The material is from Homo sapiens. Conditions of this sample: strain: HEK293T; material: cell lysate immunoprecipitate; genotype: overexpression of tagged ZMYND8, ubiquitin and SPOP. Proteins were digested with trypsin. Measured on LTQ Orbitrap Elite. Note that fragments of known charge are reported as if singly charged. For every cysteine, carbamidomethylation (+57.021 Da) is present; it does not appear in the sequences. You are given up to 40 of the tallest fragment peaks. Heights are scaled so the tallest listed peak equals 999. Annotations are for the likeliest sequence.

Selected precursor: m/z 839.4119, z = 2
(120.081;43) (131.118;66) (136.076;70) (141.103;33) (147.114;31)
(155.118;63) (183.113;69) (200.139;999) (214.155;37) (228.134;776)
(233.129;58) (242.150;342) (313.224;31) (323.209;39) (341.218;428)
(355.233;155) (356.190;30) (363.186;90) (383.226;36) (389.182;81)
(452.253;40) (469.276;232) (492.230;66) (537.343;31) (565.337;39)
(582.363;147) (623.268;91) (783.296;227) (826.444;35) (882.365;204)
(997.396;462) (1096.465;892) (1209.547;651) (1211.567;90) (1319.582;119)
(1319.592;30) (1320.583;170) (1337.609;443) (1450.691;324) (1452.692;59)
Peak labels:
- y1, 147.11
- y3, 363.19
- y4, 492.23
- y5, 623.27
- y6, 783.30
- y7, 882.37
- y8, 997.40
- y9, 1096.47
- y10, 1209.55
- y11, 1337.61
- y12, 1450.69
- b2, 228.13
- b3, 341.22
- b4, 469.28
- b5, 582.36
- y11-H2O, 1319.59
- y11-NH3, 1320.58
- b3-H2O, 323.21
- b4-NH3, 452.25
- b5-NH3, 565.34
- a2, 200.14
- a3, 313.22
- internal-LQ-CO, 214.16
- internal-LQ, 242.15
- internal-ILQ, 355.23
Top candidate: NILQIVDVCMESEK, 99%
PTMs: only the fixed ones
Chemical formula: C70H120N18O25S2
Theoretical neutral mass: 1676.8113 Da
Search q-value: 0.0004
Source protein: Probable ATP-dependent RNA helicase DDX17 (DDX17, Q92841)
Protein's organism: Homo sapiens